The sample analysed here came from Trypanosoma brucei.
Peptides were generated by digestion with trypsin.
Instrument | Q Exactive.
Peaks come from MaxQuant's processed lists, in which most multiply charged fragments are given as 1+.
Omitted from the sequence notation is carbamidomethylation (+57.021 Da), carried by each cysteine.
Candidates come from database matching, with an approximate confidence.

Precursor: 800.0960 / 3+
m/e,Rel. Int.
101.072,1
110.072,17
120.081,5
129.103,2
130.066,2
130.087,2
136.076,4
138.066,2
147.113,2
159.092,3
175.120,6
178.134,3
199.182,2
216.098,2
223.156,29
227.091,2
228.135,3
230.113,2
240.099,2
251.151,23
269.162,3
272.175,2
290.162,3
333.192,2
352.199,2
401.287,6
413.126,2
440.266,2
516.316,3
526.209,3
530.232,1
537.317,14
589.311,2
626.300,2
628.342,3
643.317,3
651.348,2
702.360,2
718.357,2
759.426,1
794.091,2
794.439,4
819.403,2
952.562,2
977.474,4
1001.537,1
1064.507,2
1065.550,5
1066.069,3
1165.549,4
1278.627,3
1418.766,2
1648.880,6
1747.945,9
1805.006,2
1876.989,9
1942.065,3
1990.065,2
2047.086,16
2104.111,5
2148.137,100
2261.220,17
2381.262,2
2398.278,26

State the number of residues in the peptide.
Number of residues: 22.

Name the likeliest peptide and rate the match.
* HITGLEVMVTTGGTTLRDDILR: 99%

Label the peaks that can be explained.
110.072 is Imm-H, 175.120 is y1, 216.098 is TGG internal, 223.156 is a2, 251.151 is b2, 352.199 is b3, 401.287 is y3, 516.316 is y4, 651.348 is b6, 759.426 is y14^2+, 794.091 is parent-H2O^3+, 1066.069 is y20-NH3^2+, 1418.766 is y13, 1648.880 is y15, 1747.945 is y16, 1876.989 is y17, 1990.065 is y18, 2047.086 is y19, 2148.137 is y20, 2261.220 is y21, 2398.278 is parent

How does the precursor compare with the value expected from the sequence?
The m/z should be 800.0968 in theory, so the error is -1.0 ppm.

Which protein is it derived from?
Probable eukaryotic initiation factor 4A (Tb10.70.3290, Q38BK1), residues 125 to 146.

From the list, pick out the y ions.
y1, y3, y4, y13, y14, y15, y16, y17, y18, y19, y20 and y21.

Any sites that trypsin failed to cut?
1 in total, after R17.